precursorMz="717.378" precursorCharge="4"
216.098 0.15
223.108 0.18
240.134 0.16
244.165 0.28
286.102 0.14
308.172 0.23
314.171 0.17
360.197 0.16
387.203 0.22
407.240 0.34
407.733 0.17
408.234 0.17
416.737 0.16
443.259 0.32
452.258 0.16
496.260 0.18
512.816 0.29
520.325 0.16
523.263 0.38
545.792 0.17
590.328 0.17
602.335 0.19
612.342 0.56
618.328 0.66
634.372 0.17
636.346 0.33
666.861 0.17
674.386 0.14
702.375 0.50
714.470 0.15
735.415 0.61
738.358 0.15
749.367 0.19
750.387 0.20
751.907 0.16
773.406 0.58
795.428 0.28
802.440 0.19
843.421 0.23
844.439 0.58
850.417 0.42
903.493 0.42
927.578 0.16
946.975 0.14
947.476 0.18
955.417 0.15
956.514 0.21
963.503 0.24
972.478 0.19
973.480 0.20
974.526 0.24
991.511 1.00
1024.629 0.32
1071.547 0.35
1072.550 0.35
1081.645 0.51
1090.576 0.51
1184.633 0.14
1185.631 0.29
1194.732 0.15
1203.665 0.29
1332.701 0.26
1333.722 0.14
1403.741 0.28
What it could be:
#1 GIHVINTPAASSESVAELVFAHLYGGAR - firm
Modifications: none
Explained intensity: 56%
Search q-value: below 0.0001
Neutral mass: 2865.483 Da
Interpreted peaks: int(NT) = 216.098 | int(PAA) = 240.134 | b3 = 308.172 | int(AEL) = 314.171 | y4 = 360.197 | y7++ = 387.203 | b4 = 407.240 | b8-H2O++ = 407.733 | b8-H2O++ iso1 = 408.234 | b8++ = 416.737 | b9++ = 452.258 | y9++ = 496.260 | b5 = 520.325 | y5 = 523.263 | y10++ = 545.792 | y11++ = 602.335 | b6 = 634.372 | y6 = 636.346 | y12++ = 666.861 | y13++ = 702.375 | b7 = 735.415 | y14++ = 751.907 | y7 = 773.406 | y15++ = 795.428 | y8 = 844.439 | b9 = 903.493 | y18++ = 946.975 | y18++ iso1 = 947.476 | y19-H2O++ = 973.480 | y9 = 991.511 | y10 = 1090.576 | y11 = 1203.665 | y12 = 1332.701 | y13 = 1403.741

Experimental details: The origin of the sample is Maribacter sp. MAR_2009_72. Experimental condition: strain: MAR_2009_72 (DSM 29384); material: cells; medium: HaHa_100V with 0.3 g/L casamino acids; treatment: galactose; dose: 2 g/L; time: harvest at OD600 0.25. The protein sample was treated with trypsin for digestion. Instrument: Q Exactive HF (fragmentation by HCD).